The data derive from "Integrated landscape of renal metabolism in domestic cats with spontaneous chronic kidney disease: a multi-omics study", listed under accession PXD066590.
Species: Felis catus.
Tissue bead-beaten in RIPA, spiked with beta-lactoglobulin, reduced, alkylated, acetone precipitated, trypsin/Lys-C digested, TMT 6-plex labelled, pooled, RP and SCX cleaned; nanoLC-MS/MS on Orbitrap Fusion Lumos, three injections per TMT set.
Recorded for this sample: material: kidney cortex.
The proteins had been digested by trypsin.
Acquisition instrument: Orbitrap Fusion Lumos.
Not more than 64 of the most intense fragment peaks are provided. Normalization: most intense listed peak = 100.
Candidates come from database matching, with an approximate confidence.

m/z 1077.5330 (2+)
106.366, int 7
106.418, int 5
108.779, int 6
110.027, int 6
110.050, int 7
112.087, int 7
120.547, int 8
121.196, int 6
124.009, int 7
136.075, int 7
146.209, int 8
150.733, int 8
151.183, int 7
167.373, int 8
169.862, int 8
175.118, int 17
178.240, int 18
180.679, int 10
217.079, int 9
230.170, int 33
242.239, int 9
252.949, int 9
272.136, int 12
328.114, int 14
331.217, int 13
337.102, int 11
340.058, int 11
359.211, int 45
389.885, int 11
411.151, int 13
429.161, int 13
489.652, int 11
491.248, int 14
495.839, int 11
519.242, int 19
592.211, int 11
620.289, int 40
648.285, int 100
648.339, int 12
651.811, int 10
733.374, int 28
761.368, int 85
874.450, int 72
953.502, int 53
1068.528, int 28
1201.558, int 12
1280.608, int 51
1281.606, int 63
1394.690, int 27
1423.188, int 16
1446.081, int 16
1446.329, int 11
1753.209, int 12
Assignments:
175.118: y1+ +R
953.502: y8+
1068.528: y9+ +D
1280.608: y11+ +PD
359.211: b1+ +[TMT6plex]-E
519.242: b2+ +C[Carbamidomethyl]
648.285: b3+ +E
761.368: b4+ +I
874.450: b5+ +L
1201.558: b8+ +PDD
272.136: y2-NH3+
648.339: y5-H2O+
331.217: a1+
491.248: a2+
620.289: a3+
733.374: a4+
217.079: int(DT)
328.114: int(PDD)
429.161: int(PDDT)
112.087: immonium R-NH3
136.075: immonium Y
230.170: tag ion
1281.606: y11+ 13C
Leading candidate: [TMT6plex]-EC[Carbamidomethyl]EILPDDTVSTLYNR (secure, 99%)
Mods: a TMT 6/10/11-plex tag on the N-terminus and carbamidomethylation on C2 | Mass error: +0.0 ppm | Intensity explained: 71% | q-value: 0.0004 | Organism: Felis catus | Precursor neutral mass: 2153.051 Da | Residues the ladder does not order: P6-D7, T9-N15